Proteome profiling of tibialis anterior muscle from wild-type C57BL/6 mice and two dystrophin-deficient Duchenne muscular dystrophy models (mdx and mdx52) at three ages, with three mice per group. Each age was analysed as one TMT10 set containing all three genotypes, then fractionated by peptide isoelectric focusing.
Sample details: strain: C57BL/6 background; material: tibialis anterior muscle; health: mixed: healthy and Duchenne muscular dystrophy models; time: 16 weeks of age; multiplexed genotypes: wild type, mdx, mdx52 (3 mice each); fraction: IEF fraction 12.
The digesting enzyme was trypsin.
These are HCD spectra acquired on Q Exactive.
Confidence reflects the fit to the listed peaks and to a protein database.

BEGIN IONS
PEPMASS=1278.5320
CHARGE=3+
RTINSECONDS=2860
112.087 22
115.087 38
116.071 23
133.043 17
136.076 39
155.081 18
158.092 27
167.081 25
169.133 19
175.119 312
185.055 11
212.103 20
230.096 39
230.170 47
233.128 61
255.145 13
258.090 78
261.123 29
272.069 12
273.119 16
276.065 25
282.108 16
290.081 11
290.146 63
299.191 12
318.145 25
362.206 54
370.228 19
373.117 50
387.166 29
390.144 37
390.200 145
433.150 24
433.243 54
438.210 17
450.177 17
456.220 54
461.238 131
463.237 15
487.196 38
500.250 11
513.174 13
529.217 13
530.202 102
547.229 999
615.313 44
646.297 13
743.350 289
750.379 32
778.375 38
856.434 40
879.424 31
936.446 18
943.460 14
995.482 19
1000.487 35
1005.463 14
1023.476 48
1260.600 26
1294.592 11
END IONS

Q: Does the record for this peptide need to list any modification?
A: Yes, the peptide carries a TMT 6/10/11-plex tag on the N-terminus, carbamidomethylation on C1, carbamidomethylation on C16, carbamidomethylation on C19, carbamidomethylation on C21 and carbamidomethylation on C31.

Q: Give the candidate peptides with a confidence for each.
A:
1) (+229.16)-C(+57.02)APGYTGSPSSPGGSC(+57.02)QEC(+57.02)EC(+57.02)DPYGSLPVPC(+57.02)DR - 99%

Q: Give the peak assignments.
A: [(112.087, "immonium R-NH3"), (133.043, "immonium C(cam)"), (136.076, "immonium Y"), (155.081, "int. PG"), (158.092, "y1-NH3"), (175.119, "y1"), (212.103, "int. PGG"), (230.096, "int. PC(+57.02)-CO"), (230.170, "tag ion"), (233.128, "int. PY-CO"), (258.090, "int. PC(+57.02)"), (261.123, "int. PY"), (272.069, "int. EC(+57.02)-H2O"), (273.119, "y2-NH3"), (276.065, "int. C(+57.02)D"), (290.081, "int. EC(+57.02)"), (290.146, "y2"), (318.145, "int. PGY"), (362.206, "a1"), (373.117, "int. C(+57.02)DP"), (390.200, "b1"), (433.150, "y3-NH3"), (433.243, "a2"), (450.177, "y3"), (461.238, "b2"), (529.217, "y4-H2O"), (530.202, "y4-NH3"), (547.229, "y4"), (615.313, "b4"), (646.297, "y5"), (743.350, "y6"), (750.379, "a5"), (778.375, "b5"), (856.434, "y7"), (879.424, "b6"), (936.446, "b7"), (943.460, "y8"), (995.482, "a8"), (1000.487, "y9"), (1005.463, "b8-H2O"), (1023.476, "b8"), (1260.600, "y11"), (1294.592, "b11")]